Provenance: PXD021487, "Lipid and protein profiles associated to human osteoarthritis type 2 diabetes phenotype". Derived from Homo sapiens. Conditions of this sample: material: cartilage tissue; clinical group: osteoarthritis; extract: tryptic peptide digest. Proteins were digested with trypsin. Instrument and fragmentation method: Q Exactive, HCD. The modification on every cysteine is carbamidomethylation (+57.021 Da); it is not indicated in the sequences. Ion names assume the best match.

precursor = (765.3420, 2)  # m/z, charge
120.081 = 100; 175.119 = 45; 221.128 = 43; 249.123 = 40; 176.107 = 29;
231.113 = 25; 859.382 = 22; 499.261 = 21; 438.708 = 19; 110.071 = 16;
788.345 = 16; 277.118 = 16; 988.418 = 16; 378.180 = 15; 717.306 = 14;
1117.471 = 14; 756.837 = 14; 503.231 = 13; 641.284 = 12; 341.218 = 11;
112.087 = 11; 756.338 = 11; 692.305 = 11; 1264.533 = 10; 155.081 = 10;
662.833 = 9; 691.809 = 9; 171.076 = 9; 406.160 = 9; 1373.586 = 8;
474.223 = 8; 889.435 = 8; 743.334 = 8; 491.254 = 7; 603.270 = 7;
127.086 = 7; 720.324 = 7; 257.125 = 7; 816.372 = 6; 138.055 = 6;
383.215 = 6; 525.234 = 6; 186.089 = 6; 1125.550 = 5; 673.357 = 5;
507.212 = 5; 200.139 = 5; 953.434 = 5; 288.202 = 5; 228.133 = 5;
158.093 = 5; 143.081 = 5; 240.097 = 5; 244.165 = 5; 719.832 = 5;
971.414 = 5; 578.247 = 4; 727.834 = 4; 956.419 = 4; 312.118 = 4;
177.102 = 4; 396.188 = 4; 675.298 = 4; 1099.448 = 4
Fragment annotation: 112.09 is Imm-R-NH3 | 120.08 is Imm-F | 143.08 is int. AA | 158.09 is y1-NH3 | 175.12 is y1 | 186.09 is int. AN | 221.13 is a2 | 231.11 is b2-H2O | 249.12 is b2 | 257.13 is int. AAN | 277.12 is int. FQ(+0.98) | 378.18 is b3-H2O | 396.19 is b3 | 406.16 is int. FQ(+0.98)E | 438.71 is y7++ | 474.22 is y3-NH3 | 491.25 is y3 | 503.23 is y8++ | 525.23 is b4 | 603.27 is y4-NH3 | 641.28 is y10++ | 691.81 is y11++ | 692.31 is y11++ isotope | 717.31 is y5-NH3 | 756.34 is precursor-H2O++ | 756.84 is precursor-H2O++ isotope | 788.35 is y6-NH3 | 859.38 is y7-NH3 | 988.42 is y8-NH3 | 1117.47 is y9-NH3 | 1264.53 is y10-NH3
Best hit: FTFQ(+0.98)EAANECRR
Chance of being right: 99%
Mods: deamidation on Q4
Calculated mass: 1528.6729 Da
Share of listed intensity explained: 69%
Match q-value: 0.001
Protein: Aggrecan core protein (ACAN, P16112)
Protein's organism: Homo sapiens
Order not shown by the fragments: A6-E9, C10-R11